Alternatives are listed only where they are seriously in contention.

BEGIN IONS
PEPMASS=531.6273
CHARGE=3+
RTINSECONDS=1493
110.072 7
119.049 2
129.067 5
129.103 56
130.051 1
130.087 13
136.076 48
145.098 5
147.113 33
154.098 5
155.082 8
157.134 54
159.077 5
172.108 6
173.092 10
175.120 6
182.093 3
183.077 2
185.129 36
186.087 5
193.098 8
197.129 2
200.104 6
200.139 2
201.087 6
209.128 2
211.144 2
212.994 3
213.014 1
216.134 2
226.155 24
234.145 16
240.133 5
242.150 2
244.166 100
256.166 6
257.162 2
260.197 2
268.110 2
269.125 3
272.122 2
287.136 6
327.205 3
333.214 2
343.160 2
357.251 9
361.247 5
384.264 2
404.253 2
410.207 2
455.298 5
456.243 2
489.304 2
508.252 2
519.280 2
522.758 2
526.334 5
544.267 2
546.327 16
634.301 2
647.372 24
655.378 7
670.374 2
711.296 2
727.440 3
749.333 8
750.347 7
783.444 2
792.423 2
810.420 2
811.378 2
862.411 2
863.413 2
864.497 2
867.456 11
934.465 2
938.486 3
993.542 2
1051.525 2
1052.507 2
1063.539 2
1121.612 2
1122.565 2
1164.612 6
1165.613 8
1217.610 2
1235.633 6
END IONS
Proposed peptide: AKAALAEAGYTGQTLK
Reliability: high, 99%
Mods: none | Theoretical neutral mass: 1591.8570 Da | Precursor error: +1.9 ppm | Explained intensity: 37% | Backbone bonds with an ion: 12 of 15 | Observed mass: 1591.860 Da | Order not shown by the fragments: A1-K2, A3-L5
What each peak is:
  129.10 y1-H2O
  130.09 y1-NH3
  136.08 imm. Y
  147.11 y1
  200.14 b2
  256.17 internal AAL
  260.20 y2
  269.13 internal TGQ-H2O
  272.12 internal AEA
  287.14 internal TGQ
  327.21 internal AALA
  361.25 y3
  384.26 internal KAAL
  455.30 b5
  489.30 y4
  526.33 b6
  546.33 y5
  647.37 y6
  655.38 b7
  783.44 b9
  792.42 y7-H2O
  867.46 y8
  938.49 y9

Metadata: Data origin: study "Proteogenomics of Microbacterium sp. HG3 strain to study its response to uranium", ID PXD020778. The sample was obtained from Microbacterium sp. Recorded for this sample: strain: HG3. Peptides were produced with trypsin as the protease. Mass spectrometer: Q Exactive HF.